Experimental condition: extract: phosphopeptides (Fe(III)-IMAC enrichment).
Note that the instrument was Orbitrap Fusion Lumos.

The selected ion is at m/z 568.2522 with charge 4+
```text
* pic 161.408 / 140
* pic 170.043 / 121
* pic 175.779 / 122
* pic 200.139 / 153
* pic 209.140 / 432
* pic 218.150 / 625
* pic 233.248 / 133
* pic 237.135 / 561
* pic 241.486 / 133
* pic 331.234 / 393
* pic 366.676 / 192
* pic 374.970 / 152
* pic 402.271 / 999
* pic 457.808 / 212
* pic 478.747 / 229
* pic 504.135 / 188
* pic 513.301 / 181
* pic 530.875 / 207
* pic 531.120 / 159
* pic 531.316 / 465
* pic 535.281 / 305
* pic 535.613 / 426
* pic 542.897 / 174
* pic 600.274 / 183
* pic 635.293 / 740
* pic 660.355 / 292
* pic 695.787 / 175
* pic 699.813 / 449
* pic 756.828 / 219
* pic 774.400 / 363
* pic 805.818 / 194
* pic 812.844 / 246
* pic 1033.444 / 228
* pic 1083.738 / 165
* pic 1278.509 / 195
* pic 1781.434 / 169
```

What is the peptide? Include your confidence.
HVTFDKLDES(ph)DENEEALAK
P(correct): 0.98
Alternatives: none

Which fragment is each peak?
218.150 y2
331.234 y3
402.271 y4
531.316 y5
660.355 y6
774.400 y7
237.135 b2
600.274 b5
478.747 b8^2+
805.818 b13^2+
200.139 y2-H2O
513.301 y5-H2O
635.293 b11-H3PO4^2+
699.813 b12-H3PO4^2+
756.828 b13-H3PO4^2+
209.140 a2

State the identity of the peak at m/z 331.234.
The peak at m/z 331.234 is assigned to y3, which represents the last 3 residues (LAK), charge 1+.

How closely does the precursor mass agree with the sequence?
The deviation from the calculated m/z of 568.2520 is +0.4 ppm.

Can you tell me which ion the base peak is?
m/z 402.271 is assigned as y4, that is, the last 4 residues (ALAK), charge 1+.

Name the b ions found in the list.
b2, b5, b8 and b13.